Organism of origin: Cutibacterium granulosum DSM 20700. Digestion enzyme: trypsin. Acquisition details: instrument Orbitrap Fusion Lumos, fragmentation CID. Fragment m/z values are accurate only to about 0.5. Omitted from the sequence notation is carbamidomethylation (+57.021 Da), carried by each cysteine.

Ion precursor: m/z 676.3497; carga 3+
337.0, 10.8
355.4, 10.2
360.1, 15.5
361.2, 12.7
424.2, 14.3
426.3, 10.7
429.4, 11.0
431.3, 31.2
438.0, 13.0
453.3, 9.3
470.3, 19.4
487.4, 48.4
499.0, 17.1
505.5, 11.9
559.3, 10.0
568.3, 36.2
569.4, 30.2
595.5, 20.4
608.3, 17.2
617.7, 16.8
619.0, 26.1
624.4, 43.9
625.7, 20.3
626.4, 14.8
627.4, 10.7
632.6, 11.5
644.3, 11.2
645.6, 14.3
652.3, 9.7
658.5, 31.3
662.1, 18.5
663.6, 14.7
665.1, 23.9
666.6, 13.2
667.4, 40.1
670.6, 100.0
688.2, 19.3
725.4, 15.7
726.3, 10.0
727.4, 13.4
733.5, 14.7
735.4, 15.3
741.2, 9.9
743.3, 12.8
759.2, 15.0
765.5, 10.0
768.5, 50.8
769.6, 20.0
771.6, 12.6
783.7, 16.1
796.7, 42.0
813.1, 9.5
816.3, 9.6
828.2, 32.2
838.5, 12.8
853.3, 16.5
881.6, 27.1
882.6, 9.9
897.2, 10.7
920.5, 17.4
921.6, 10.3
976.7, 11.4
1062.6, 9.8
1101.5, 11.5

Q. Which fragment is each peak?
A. 487.4: y4, 624.4: y5 +H, 725.4: y6 +T, 796.7: y7 +A, 828.2: y16++, 976.7: b9, 670.6: p-H2O+++

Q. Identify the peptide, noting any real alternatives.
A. EDKGFEAAQAAIATHQAIR (99%)

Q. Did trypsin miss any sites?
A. Yes, 1; the enzyme did not cut after K3.

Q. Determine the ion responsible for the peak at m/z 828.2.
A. m/z 828.2: y16++, the last 16 residues (GFEAAQAAIATHQAIR), charge 2+.